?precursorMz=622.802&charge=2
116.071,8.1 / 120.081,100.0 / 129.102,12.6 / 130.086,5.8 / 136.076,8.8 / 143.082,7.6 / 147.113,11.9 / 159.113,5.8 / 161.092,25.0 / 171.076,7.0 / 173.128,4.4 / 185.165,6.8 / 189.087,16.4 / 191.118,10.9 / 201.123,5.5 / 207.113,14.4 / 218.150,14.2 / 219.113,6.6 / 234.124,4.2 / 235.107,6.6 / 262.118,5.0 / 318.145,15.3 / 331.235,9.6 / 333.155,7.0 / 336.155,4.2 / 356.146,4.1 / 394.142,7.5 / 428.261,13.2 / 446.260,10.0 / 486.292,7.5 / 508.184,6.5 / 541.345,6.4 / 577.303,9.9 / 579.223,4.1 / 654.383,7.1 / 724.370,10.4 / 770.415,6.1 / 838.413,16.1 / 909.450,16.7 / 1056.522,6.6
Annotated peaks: 147.113 y1, 218.150 y2, 331.235 y3, 446.260 y4, 577.303 y5, 724.370 y6, 838.413 y7, 909.450 y8, 1056.522 y9, 189.087 b2, 336.155 b3, 129.102 y1-H2O, 130.086 y1-NH3, 201.123 y2-NH3, 171.076 b2-H2O, 318.145 b3-H2O, 161.092 a2, 191.118 int FA-CO, 207.113 int SF-CO, 219.113 int FA, 234.124 int NF-CO, 235.107 int SF, 262.118 int NF, 333.155 int FAN, 394.142 int FMD, 508.184 int NFMD, 120.081 immonium F
Sequence: TSFANFMDIAK
Estimated confidence: confident
Mods: none
Bonds covered: 9 of 10
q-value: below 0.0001
Taxon: Drosophila melanogaster
Order not shown by the fragments: T1-S2

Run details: Organism(s): Drosophila melanogaster. The proteins were cleaved with trypsin. Fragment spectra were generated by HCD and measured on Q Exactive.